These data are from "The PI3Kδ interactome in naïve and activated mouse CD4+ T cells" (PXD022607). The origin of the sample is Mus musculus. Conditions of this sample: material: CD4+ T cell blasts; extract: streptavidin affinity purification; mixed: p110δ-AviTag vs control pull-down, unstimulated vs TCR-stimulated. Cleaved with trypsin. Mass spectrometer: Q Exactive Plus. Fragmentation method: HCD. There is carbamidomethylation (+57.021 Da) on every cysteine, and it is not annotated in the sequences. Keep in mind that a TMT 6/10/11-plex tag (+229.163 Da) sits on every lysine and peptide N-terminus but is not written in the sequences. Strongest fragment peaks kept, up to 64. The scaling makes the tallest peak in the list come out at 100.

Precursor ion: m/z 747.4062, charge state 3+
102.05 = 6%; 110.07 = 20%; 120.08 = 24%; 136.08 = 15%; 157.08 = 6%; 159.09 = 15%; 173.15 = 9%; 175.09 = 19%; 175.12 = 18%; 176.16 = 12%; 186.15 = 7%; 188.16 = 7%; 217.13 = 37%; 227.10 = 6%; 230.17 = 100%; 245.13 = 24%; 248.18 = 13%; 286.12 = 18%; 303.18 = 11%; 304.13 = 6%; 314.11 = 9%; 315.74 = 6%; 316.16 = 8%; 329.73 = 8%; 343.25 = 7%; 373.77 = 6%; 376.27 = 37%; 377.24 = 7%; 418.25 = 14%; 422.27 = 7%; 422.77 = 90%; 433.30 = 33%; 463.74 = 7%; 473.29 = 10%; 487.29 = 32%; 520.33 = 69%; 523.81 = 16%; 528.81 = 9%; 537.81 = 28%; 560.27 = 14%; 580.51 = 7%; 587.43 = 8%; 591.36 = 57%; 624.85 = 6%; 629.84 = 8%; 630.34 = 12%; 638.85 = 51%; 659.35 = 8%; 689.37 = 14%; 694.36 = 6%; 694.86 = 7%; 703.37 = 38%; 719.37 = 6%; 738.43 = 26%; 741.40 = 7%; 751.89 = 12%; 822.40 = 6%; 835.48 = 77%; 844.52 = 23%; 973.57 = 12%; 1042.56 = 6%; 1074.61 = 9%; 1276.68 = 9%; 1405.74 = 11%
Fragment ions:
376.27: y1
433.30: y2
520.33: y3
591.36: y4
738.43: y5
835.48: y6
418.25: y6++
587.43: b1
329.73: b2++
844.52: b4
422.77: b4++
973.57: b5
487.29: b5++
1074.61: b6
537.81: b6++
1276.68: b7
638.85: b7++
1405.74: b8
703.37: b8++
751.89: b9++
528.81: b6-H2O++
629.84: b7-H2O++
694.36: b8-H2O++
741.40: precursor-H2O+++
217.13: internal-PF-CO
227.10: internal-EP
245.13: internal-PF
286.12: internal-TW(ox)-H2O
304.13: internal-TW(ox)
316.16: internal-PFA
102.05: E immonium
120.08: F immonium
159.09: W immonium
230.17: tag ion
630.34: b7-H2O++ iso1
694.86: b8-H2O++ iso1
Best candidate: KAADETW(ox)EPFASGK (90%)
Modifications: oxidation on W7 | Mass error: -5.6 ppm | Share of listed intensity explained: 77% | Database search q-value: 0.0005 | Source protein: Transthyretin (TTR, O46375) | Location: 55-68 | Neutral mass: 2239.197 Da | Residues the ladder does not order: A3-D4